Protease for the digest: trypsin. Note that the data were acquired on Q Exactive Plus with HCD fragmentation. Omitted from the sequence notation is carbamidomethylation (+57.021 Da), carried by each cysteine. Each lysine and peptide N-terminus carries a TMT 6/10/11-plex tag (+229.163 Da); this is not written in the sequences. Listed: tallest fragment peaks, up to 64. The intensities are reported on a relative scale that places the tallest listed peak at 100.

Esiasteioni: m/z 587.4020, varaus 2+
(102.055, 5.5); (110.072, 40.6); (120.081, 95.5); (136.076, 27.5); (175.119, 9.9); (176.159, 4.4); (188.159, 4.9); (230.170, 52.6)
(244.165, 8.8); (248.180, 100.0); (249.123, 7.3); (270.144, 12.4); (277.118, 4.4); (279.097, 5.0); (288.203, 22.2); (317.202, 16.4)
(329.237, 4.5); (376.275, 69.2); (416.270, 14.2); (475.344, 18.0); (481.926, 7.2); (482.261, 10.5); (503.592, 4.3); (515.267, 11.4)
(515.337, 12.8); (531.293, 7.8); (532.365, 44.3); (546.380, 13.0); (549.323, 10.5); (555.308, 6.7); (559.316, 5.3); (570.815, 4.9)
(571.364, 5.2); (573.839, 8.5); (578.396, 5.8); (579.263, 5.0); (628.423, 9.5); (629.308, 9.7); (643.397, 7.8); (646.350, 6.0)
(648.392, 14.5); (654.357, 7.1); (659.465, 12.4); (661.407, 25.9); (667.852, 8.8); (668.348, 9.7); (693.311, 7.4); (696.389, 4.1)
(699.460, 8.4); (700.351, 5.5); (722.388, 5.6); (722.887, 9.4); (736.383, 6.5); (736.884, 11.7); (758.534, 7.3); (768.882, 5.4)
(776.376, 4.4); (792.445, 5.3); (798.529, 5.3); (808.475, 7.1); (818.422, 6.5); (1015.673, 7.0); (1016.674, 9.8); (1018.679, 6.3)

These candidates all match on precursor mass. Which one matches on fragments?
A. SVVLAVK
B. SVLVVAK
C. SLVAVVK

Pick A, SVVLAVK.

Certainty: 0.99
Assigned peaks:
230.170,intact tag
317.202,b1
376.275,y1
416.270,b2
475.344,y2
515.337,b3
546.380,y3
578.396,p-H2O²⁺
628.423,b4
659.465,y4
699.460,b5
758.534,y5
798.529,b6
Likely also present: VYGVYDDASGVDIR (3+, m/z 586.63): y1 175.119, y2 288.203, b3 549.323, y5 559.316, y6 646.350, b4 648.392